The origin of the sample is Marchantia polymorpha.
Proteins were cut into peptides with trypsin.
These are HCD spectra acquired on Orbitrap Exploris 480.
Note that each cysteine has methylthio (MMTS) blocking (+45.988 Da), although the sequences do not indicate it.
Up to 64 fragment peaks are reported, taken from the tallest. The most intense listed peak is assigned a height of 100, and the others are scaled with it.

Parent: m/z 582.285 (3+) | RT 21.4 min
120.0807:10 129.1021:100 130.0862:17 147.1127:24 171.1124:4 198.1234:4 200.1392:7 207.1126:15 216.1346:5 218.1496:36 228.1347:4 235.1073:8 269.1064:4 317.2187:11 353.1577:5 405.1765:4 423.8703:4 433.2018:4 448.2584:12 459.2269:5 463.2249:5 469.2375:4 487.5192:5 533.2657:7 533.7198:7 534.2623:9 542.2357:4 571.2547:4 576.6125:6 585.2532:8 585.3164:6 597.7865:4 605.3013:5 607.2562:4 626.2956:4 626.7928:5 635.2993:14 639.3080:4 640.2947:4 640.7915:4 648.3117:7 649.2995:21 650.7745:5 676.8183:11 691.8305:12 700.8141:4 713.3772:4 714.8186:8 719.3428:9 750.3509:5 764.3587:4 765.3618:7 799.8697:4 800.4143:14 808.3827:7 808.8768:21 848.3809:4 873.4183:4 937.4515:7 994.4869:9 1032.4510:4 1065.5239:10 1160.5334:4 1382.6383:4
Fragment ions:
Imm-F 120.0807
y1-18 129.1021
y1-17 130.0862
y1 147.1127
int. VA 171.1124
b2-18 198.1234
y2-18 200.1392
int. SF-28 207.1126
b2 216.1346
y2 218.1496
int. SF 235.1073
int. HM 269.1064
y3 317.2187
int. HSQ 353.1577
y4 448.2584
y8(2+) 469.2375
y10(2+) 533.2657
precursor-17(3+) 576.6125
y5 585.3164
y11(2+) 597.7865
y12-18(2+) 639.3080
b12-18(2+) 640.2947
b12-17(2+) 640.7915
y12(2+) 648.3117
b12(2+) 649.2995
y13(2+) 691.8305
y6 713.3772
b13(2+) 714.8186
b14(2+) 764.3587
y14(2+) 765.3618
b15(2+) 799.8697
y7 800.4143
b8 808.3827
y15(2+) 808.8768
y9 994.4869
y10 1065.5239
b11 1160.5334
y13 1382.6383
ID: KSFSTEAGHSQHMVAK
Probability correct: 0.99
Runners-up: none found
Mods: none | Chemical formula: C74H117N23O24S | Matched intensity: 75% | Bonds covered: 15 of 15 | Observed mass: 1743.833 Da | Order not fixed by the main ion series: none